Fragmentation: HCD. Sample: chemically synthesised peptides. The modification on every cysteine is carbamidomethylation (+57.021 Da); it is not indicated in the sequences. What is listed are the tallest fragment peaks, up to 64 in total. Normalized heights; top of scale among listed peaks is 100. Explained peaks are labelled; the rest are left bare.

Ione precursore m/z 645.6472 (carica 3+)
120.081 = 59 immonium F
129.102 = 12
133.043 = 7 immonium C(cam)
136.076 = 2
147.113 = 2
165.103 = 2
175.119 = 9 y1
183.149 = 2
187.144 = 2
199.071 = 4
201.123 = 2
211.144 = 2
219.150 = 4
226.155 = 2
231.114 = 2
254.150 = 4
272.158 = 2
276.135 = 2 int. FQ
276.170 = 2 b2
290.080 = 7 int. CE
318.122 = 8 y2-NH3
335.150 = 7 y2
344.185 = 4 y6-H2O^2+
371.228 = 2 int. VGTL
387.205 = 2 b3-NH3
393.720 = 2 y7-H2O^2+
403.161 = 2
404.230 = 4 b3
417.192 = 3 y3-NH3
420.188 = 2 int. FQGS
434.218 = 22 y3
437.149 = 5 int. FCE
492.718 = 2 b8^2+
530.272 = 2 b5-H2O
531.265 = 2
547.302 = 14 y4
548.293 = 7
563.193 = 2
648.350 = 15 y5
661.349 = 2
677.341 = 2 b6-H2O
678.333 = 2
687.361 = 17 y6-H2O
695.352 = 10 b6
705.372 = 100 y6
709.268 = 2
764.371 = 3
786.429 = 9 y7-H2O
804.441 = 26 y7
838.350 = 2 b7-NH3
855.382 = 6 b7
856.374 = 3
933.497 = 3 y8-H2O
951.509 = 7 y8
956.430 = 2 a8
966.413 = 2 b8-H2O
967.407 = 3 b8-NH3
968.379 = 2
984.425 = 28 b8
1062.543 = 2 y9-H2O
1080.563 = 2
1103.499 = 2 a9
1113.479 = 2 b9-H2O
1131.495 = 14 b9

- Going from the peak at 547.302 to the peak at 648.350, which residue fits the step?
  Gap 101.048: threonine (T), residue mass 101.048.

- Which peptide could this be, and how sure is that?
  KFQGSFCEFVGTLVCR
Confidence in the match: 0.99
Alternatives: none found

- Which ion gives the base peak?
  Identity of m/z 705.372: y6 - the last 6 residues (GTLVCR), charge 1+.

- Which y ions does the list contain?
  y1, y2, y3, y4, y5, y6, y7 and y8.

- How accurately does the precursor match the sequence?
  The m/z calculates to 645.6466, so the error is +1.0 ppm.